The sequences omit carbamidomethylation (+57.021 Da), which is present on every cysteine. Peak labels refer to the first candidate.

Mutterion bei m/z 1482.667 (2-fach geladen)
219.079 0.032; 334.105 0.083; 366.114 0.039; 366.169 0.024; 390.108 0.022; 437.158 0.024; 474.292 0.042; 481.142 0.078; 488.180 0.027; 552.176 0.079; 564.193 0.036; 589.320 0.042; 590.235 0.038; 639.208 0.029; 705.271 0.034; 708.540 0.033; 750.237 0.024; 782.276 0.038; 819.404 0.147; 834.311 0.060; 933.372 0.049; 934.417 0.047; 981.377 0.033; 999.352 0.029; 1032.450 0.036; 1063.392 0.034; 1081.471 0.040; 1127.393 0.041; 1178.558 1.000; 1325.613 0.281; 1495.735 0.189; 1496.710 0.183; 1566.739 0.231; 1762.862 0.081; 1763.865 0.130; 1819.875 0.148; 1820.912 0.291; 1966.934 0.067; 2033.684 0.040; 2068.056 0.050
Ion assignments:
- internal M[Oxidation]A, 219.079
- b3, 334.105
- internal M[Oxidation]AM[Oxidation], 366.114
- y4, 474.292
- b4, 481.142
- b5-CH4SO, 488.180
- b5, 552.176
- y5, 589.320
- b6, 639.208
- internal PFDTED, 705.271
- b7-H2O, 750.237
- y7, 819.404
- y8, 934.417
- b10-H2O, 1127.393
- y10, 1178.558
- y11, 1325.613
- y13, 1495.735
- y14, 1566.739
- y16, 1762.862
- y16 M+1, 1763.865
- y17, 1819.875
- y18, 1966.934
- y19, 2068.056
Best hit: DM[Oxidation]AM[Oxidation]ASEETFGPVAGLFPFDTEDEVVK
Estimated confidence: 0.99
Not ruled out: none
Calculated mass: 2963.3093 Da
Bonds covered: 16 of 26
Protein match: Succinate-semialdehyde dehydrogenase (SMACR_00212, A0A8S9A7Z7)
Species: Sordaria macrospora
Measured neutral mass: 2963.319 Da
Order taken from the database: D1-A3, P12-V13, G15-L16, P18-F19, T21-E22, E24-K27

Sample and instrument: Sample species: Sordaria macrospora. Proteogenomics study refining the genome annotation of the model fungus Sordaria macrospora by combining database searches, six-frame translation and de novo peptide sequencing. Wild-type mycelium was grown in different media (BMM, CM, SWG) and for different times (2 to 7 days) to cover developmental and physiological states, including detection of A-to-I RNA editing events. Sample details: strain: R19027 (wild type); genotype: wild type; genome: PRJNA391581; material: mycelium; time: 7 days; medium: BMM liquid medium; method: trypsin digestion, pH 8. Proteins were digested with trypsin.